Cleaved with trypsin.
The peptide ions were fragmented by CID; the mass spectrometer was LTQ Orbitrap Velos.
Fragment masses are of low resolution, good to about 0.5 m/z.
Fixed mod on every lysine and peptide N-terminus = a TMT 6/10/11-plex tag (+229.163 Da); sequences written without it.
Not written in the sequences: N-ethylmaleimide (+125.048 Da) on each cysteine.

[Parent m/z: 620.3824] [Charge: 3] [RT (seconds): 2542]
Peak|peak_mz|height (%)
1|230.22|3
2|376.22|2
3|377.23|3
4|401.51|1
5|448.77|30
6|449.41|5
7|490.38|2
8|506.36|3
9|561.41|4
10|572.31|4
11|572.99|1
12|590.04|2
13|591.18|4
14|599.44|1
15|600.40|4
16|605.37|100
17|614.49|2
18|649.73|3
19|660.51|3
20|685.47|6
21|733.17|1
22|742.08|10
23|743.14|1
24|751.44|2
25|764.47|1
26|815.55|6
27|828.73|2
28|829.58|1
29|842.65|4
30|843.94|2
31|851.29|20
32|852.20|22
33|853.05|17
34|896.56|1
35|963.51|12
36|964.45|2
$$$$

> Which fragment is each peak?
377.23: b1, 448.77: y3(2+), 490.38: b2, 506.36: y4(2+), 561.41: b3, 600.40: y6(2+), 614.49: prec-H2O(3+), 660.51: b4, 685.47: y8(2+), 742.08: y9(2+), 963.51: b7, 964.45: b7 M+1

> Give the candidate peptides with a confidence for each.
FLAVSTDYKK
Probability correct: 99%
Could also be: none in contention

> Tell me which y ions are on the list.
y3, y4, y6, y8 and y9.

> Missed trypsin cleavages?
1 found, after K9.

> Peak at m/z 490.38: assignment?
The m/z 490.38 peak is b2, meaning the first 2 residues (FL), charge 1+.

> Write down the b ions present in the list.
b1, b2, b3, b4 and b7.